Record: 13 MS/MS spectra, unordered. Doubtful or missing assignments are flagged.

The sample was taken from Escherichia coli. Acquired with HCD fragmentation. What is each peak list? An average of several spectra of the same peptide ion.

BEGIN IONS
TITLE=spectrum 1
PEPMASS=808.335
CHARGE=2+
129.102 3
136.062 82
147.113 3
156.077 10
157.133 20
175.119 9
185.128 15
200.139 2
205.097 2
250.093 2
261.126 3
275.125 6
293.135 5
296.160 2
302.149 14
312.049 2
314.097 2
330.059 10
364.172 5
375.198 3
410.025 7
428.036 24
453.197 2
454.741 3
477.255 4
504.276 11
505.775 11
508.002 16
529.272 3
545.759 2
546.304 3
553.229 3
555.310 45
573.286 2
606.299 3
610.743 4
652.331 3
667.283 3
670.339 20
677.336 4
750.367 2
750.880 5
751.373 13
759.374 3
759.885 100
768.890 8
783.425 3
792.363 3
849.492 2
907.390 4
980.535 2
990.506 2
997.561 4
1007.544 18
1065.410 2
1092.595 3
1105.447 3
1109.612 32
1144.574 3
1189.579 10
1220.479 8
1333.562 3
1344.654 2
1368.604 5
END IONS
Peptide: AILDS[+79.9663]EDDAELAHH (prob. 0.99)
Peak identities:
ion	m/z
a2	157.13
b2	185.13
y1	156.08
y11-H3PO4	1220.48
y2-H2O	275.13
y3	364.17
y2	293.14
y4	477.26
y8	907.39
y6	677.34
y11-H3PO4++	610.74
y10-H3PO4++	553.23
y12-H3PO4++	667.28
y7	792.36
y5	606.30
y10-H3PO4	1105.45
y12-H3PO4	1333.56

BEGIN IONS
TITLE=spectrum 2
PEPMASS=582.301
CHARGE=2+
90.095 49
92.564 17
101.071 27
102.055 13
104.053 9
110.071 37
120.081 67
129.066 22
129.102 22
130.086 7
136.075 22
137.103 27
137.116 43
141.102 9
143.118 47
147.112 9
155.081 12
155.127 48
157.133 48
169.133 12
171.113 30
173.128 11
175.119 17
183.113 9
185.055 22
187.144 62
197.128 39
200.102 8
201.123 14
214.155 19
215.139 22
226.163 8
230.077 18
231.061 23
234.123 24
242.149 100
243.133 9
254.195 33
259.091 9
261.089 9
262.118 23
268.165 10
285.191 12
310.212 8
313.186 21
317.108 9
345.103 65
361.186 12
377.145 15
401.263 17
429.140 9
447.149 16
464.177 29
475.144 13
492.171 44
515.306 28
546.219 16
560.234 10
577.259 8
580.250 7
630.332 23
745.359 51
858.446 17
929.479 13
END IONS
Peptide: AGIALN[+0.9840]DNFVK[+0.9840] (prob. 0.50) or AGIALNDN[+0.9840]FVK[+0.9840] (prob. 0.40)
Peak identities under the best match:
ion	m/z
b3	242.15
imm(F)	120.08
a2	101.07
b2	129.07
b4	313.19
a3	214.16
a4	285.19
y1-H2O	130.09

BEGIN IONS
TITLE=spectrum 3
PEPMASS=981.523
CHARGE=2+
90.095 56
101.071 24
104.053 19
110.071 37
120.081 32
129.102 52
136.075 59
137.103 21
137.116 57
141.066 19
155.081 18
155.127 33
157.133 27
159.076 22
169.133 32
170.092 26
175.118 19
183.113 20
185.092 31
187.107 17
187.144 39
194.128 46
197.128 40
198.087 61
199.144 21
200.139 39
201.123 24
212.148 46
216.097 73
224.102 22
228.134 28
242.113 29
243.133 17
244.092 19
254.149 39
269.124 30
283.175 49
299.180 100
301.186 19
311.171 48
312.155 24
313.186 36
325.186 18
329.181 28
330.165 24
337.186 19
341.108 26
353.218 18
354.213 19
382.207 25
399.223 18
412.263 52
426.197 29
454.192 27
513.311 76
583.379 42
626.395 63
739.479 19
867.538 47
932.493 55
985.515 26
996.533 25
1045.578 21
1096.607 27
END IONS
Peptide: GGTLAGTTTLNN[+0.9840]GAILTLSGK[+0.9840] (prob. 0.50) or GGTLAGTTTLN[+0.9840]NGAILTLSGK[+0.9840] (prob. 0.10) or other (prob. 0.40)
Peak identities under the best match:
ion	m/z
b3	216.10
b3-H2O	198.09
b4-H2O	311.17
b4	329.18
b5-H2O	382.21
a4	301.19
y2-H2O	187.11

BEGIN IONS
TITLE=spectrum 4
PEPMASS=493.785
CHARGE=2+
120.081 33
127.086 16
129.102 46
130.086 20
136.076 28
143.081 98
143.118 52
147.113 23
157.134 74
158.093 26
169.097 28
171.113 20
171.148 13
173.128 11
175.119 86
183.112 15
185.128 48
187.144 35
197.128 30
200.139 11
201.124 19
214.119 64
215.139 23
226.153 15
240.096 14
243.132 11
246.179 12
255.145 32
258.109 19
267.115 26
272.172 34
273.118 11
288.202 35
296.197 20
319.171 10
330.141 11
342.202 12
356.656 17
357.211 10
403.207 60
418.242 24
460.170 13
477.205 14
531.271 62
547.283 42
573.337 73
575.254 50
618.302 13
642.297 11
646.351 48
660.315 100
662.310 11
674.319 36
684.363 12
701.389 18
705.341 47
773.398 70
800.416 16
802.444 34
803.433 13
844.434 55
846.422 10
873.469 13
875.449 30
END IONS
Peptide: LATQGVEIR (prob. 0.99)
Peak identities:
ion	m/z
y1	175.12
a2	157.13
y5	573.34
b2	185.13
y2	288.20
y7	802.44
y1-NH3	158.09
y6	701.39
y8	873.47
y6-H2O++	342.20
y6-NH3	684.36

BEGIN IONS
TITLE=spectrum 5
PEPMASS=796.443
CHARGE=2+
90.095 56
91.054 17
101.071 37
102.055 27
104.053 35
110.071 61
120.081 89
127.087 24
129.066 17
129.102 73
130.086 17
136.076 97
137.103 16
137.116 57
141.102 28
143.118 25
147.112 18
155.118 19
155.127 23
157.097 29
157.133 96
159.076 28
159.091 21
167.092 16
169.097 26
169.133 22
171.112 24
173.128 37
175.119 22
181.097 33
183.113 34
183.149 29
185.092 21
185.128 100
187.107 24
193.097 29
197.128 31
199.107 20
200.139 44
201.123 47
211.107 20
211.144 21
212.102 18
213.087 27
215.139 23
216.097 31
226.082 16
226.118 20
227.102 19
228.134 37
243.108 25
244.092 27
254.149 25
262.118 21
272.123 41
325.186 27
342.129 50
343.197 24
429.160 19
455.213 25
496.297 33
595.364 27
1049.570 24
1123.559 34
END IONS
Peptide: ALTGLSPDEIVNQVK[+8.0142] (prob. 0.90)
Peak identities:
ion	m/z
b2	185.13
a2	157.13
y1-H2O	137.12
imm(Q)	101.07
y4	496.30
imm(E)	102.06
y5	595.36
b4-H2O	325.19
b4	343.20
y9	1049.57
y1	155.13

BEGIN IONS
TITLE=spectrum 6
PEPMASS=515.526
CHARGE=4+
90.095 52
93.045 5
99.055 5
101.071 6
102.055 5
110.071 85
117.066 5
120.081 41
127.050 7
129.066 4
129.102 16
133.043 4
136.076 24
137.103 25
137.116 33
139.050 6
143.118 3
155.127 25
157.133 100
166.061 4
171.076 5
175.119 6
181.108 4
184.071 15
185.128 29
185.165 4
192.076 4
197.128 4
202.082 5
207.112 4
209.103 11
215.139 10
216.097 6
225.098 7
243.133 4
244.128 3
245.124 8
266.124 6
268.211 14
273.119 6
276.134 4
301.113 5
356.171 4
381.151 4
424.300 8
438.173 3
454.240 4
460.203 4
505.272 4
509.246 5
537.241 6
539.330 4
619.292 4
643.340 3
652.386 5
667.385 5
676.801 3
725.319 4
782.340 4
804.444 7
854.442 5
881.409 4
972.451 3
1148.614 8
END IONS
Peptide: AIVGSGAFAHSSGIHQDGVLK[+8.0142] (prob. 0.90)
Peak identities:
ion	m/z
a2	157.13
imm(H)	110.07
imm(F)	120.08
y1-H2O	137.12
b2	185.13
y1	155.13
int GSG-H2O	184.07
y2	268.21
int AH	209.10
y4	424.30
y11	1148.61
y7	804.44
int HS	225.10
imm(Q)	101.07
int HQ	266.12
int GSGA	273.12
int SGA	216.10
int GSG	202.08
y6	667.39
int QDG	301.11
y5	539.33
int AH-CO	181.11
int HQD	381.15
int GAF	276.13
int GA	129.07
int FAH	356.17
int HQDG	438.17
y12++	643.34
int VGS	244.13

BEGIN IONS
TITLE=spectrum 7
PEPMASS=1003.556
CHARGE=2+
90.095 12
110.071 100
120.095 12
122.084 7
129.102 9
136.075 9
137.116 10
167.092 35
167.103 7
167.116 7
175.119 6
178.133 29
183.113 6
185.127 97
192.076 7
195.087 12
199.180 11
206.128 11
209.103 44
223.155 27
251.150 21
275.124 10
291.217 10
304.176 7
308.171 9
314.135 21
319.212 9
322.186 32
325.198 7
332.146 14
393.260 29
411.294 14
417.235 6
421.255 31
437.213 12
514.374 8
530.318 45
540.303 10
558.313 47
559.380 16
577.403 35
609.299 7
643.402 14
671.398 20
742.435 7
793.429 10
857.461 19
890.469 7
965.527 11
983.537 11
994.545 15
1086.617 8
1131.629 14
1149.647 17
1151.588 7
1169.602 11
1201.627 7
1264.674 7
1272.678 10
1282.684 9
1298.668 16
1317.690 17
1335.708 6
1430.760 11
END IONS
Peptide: LIGHHIADEQVTDILR[+10.0083]R[+10.0083] (prob. 0.99)
Peak identities:
ion	m/z
imm(H)	110.07
y1	185.13
b5	558.31
a5	530.32
int GH-CO	167.09
y4	577.40
int HIA	322.19
b4	421.26
a4	393.26
int HI-CO	223.16
int HI	251.15
b6	671.40
b8	857.46
y9	1149.65
y11-H2O	1317.69
p-H2O++	994.55
y9-H2O	1131.63
a6	643.40
int GHH	332.15
int GH	195.09
int HIAD	437.21
a2	199.18
int HH	275.12
y13++	793.43
b5-H2O	540.30
int IGH	308.17
b7	742.44
y15++	890.47
y10	1264.67
y1-H2O	167.12
y11	1335.71

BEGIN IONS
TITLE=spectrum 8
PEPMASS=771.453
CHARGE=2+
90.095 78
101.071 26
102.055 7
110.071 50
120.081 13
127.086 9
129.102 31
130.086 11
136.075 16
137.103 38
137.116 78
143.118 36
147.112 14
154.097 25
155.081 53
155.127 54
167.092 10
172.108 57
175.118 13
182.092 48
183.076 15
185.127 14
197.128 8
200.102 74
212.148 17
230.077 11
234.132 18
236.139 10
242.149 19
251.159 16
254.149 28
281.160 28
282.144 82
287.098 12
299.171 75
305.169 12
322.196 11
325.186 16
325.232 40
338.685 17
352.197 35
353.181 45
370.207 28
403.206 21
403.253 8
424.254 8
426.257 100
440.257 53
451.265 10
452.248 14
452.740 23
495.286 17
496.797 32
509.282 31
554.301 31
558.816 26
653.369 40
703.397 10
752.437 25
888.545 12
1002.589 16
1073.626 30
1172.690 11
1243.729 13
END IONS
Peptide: QAVAVANK[+8.0142]VVNDGIK[+8.0142] (prob. 0.99)
Peak identities:
ion	m/z
b3-NH3	282.14
y1-H2O	137.12
b3	299.17
b2	200.10
a2	172.11
y1	155.13
y4	440.26
b2-H2O	182.09
b4-NH3	353.18
y3	325.23
y6	653.37
b4-H2O	352.20
y5	554.30
y10	1073.63
b3-H2O	281.16
b4	370.21
a1	101.07
y7	752.44
int AVA	242.15
y9	1002.59
int NK[+8.0142]	251.16
b2-NH3	183.08
b5-NH3	452.25
y12	1243.73
y8	888.55
int NDG	287.10
y11	1172.69
int ANK[+8.0142]	322.20
int ND	230.08
b5-H2O	451.27

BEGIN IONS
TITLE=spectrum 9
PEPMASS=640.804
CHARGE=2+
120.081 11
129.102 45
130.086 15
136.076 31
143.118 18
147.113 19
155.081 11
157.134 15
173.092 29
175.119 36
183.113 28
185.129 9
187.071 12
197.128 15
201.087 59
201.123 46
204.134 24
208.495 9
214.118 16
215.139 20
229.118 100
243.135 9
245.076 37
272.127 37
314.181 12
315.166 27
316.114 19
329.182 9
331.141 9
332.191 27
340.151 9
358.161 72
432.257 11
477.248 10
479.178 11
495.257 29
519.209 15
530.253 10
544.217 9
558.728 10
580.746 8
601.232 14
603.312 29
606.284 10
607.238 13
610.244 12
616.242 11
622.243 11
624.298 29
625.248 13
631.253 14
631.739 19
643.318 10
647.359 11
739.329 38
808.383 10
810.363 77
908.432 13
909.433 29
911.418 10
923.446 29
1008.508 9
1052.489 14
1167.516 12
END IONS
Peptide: LDEIADEYQGK (prob. 0.99)
Peak identities:
ion	m/z
b2	229.12
y7	810.36
b3	358.16
a2	201.12
y1-H2O	129.10
y6	739.33
int DE	245.08
imm(Y)	136.08
y8	923.45
y4	495.26
y5	624.30
y3-NH3	315.17
y3	332.19
y2	204.13
int EI-CO	215.14
y1	147.11
int ADE	316.11
y1-NH3	130.09
int IA-CO	157.13
y9	1052.49
y3-H2O	314.18
y10	1167.52
int AD	187.07
int ADEY	479.18
y4-H2O	477.25
y5-H2O	606.28
b3-H2O	340.15
int IA	185.13
int EI	243.14

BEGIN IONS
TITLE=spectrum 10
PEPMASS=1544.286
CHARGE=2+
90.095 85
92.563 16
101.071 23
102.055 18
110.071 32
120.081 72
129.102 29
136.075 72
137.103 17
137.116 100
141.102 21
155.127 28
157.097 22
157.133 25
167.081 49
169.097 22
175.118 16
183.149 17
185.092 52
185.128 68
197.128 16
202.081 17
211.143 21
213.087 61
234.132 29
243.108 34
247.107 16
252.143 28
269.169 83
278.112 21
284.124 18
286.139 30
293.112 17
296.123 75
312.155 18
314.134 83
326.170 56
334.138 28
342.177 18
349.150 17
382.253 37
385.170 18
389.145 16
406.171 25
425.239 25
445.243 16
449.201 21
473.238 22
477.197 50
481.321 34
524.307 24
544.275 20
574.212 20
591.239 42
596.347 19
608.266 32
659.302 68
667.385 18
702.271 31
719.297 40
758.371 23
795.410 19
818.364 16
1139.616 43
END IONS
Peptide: LAAPSEYNQVEYFSNVK[+8.0142]PDLFADVINK[+8.0142] (prob. 0.90)
Peak identities:
ion	m/z
y1-H2O	137.12
int PSE	314.13
y2	269.17
int PSE-H2O	296.12
imm(Y)	136.08
imm(F)	120.08
b2	185.13
int PDLFAD	659.30
int PDL	326.17
int PSEY	477.20
y10	1139.62
int PSEYN	591.24
int PSEYNQ	719.30
y3	382.25
y4	481.32
int ADV	286.14
int FAD	334.14
y1	155.13
y2-NH3	252.14
a2	157.13
int YNQ	406.17
imm(Q)	101.07
int PDLF	473.24
int PDLFA	544.28
y5	596.35
int NQV	342.18
y6	667.39
int APSE	385.17
imm(E)	102.06
int FSN	349.15

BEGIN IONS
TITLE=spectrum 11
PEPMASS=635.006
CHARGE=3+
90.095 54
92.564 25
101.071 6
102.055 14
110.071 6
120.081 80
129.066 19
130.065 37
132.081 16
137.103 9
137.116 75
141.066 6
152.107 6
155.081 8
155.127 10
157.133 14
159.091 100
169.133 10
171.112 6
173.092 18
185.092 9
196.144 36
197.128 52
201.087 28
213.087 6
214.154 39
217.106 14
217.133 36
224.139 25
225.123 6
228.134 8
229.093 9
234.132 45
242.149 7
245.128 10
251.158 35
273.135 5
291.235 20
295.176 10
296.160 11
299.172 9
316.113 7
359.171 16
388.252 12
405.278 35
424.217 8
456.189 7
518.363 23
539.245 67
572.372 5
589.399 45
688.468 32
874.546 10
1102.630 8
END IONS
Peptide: QLAEDPFNNWVALNK[+8.0142]K[+8.0142] (prob. 0.99)
Peak identities:
ion	m/z
imm(W)	159.09
imm(F)	120.08
y1-H2O	137.12
b5-H2O	539.25
y5	589.40
a2	214.15
int PF-CO	217.13
int NK[+8.0142]	251.16
y3	405.28
y6	688.47
int AE	201.09
b2-H2O	224.14
y4	518.36
y2	291.24
int AE-CO	173.09
int PFN	359.17
imm(E)	102.06
y3-NH3	388.25
b3-NH3	296.16
y1	155.13
b3-H2O	295.18
int PF	245.13
y7	874.55
int NN	229.09
int ALN	299.17
int DP-CO	185.09
y9	1102.63
b4-H2O	424.22
int LN	228.13
int AED	316.11
b2	242.15
a1	101.07
b2-NH3	225.12
int DP	213.09
int VA	171.11
y5-NH3	572.37

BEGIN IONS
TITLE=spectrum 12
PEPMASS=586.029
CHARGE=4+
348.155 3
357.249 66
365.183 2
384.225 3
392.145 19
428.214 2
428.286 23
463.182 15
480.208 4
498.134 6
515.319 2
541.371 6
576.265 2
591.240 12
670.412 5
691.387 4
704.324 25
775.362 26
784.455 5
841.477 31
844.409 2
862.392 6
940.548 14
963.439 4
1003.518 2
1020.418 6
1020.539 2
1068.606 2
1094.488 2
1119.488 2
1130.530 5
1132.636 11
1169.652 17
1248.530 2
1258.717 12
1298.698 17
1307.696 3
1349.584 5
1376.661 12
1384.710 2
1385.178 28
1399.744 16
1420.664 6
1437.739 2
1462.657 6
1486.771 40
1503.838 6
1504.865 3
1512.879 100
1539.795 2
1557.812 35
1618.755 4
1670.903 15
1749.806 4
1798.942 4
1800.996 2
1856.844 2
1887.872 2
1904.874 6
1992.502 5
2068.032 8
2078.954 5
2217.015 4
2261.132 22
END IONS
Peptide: DFEAQLASTET[+79.9663]QVGNELAPLK (prob. 0.55) or DFEAQLAST[+79.9663]ETQVGNELAPLK (prob. 0.40) or DFEAQLAS[+79.9663]TETQVGNELAPLK (prob. 0.05)
Peak identities under the best match:
ion	m/z
y3	357.25
y8	841.48
b7	775.36
b6	704.32
y4	428.29
b3	392.15
b4	463.18
y9	940.55
b5	591.24
b8	862.39
y5	541.37
y7	784.46
y6	670.41
b9	963.44
int AQLA	384.23
int FEA	348.16
y10	1068.61
y15-H3PO4	1539.80
int NELA	428.21

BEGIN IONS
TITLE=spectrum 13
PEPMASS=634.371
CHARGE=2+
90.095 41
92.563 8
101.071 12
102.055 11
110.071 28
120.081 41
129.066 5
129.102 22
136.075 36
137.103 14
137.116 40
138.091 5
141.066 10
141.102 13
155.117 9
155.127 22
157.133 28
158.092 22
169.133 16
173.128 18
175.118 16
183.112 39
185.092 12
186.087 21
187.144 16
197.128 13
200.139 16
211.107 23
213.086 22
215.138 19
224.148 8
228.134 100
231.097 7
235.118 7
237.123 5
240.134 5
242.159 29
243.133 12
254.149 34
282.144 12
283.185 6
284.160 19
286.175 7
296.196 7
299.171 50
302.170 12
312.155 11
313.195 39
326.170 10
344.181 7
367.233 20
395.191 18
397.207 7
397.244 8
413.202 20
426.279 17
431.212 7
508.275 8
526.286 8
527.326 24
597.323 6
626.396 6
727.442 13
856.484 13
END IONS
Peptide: INALETVTIASK[+8.0142] (prob. 0.99)
Peak identities:
ion	m/z
b2	228.13
b3	299.17
y1-H2O	137.12
y3	313.20
y2	242.16
y5	527.33
b2-NH3	211.11
y1	155.13
int TVT-H2O	284.16
y4	426.28
a2	200.14
y7	727.44
y8	856.48
int TVT	302.17
b3-NH3	282.14
imm(E)	102.06
int LET-H2O	326.17
y2-H2O	224.15
int LET	344.18
int ETVT	431.21
int TIA	286.18
y6	626.40